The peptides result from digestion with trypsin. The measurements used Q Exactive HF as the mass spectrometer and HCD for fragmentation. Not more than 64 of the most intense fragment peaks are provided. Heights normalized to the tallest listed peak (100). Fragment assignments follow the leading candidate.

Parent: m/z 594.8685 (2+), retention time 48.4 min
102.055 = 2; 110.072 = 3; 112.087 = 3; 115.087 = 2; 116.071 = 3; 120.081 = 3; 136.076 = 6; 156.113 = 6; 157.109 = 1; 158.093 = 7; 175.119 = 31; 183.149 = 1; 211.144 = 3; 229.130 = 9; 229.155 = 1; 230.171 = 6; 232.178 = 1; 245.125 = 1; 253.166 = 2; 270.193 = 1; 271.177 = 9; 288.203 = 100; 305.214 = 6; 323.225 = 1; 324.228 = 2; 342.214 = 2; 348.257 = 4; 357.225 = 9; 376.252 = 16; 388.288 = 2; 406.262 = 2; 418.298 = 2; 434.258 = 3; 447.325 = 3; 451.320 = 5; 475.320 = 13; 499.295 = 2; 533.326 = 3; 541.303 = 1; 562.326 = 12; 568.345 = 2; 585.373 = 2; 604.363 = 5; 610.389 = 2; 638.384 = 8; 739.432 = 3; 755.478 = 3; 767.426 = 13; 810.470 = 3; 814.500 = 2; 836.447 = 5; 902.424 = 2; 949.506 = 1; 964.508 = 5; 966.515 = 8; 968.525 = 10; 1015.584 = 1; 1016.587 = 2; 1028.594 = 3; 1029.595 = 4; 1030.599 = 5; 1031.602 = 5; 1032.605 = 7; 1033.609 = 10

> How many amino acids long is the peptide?
It has 8 residues.

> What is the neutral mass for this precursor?
1187.722 Da, the result of (m/z minus 1.00728) times 2.

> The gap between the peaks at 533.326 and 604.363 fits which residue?
The difference is 71.037, which corresponds to alanine (A), residue mass 71.037.

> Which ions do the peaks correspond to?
{"y1+ +R": 175.119, "y5+": 585.373, "y7+ +VA": 755.478, "b1+ +(tmtpro)-E": 434.258, "b2+ +V": 533.326, "b3+ +A": 604.363, "b5+ +PL": 814.500, "y1-H2O+": 157.109, "y1-NH3+": 158.093, "y2-NH3+": 245.125, "y3-H2O+": 357.225, "y5-NH3+": 568.345, "a1+": 406.262, "immonium E": 102.055, "immonium R-NH3": 112.087, "whole tag": 305.214}

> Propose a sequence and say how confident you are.
(tmtpro)-EVAPLISR (prob. 0.95)